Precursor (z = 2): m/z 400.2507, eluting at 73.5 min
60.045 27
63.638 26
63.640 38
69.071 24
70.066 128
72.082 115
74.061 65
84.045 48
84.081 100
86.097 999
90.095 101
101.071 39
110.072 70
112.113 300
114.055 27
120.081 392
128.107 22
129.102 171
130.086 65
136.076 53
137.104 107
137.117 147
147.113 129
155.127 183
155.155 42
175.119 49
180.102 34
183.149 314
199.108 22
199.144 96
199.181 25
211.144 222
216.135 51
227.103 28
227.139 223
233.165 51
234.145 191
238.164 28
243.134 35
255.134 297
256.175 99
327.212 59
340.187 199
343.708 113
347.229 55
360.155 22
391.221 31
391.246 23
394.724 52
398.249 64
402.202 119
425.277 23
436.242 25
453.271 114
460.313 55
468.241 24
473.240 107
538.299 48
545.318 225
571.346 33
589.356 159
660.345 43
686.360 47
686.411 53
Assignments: none
Potential peptides: no peptide assigned
Neutral mass: 798.487 Da

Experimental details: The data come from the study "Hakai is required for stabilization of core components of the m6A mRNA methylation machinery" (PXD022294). Biological source: Drosophila melanogaster. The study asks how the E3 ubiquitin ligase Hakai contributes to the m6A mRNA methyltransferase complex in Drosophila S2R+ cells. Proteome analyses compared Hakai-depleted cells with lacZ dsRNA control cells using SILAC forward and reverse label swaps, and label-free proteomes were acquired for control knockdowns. Conditions of this sample: strain: S2R+; material: cells; silac mix: Hakai knockdown (heavy) vs lacZ control knockdown (light), forward. The peptides result from digestion with trypsin. Instrument used: Q Exactive Plus. Fragmentation used: HCD.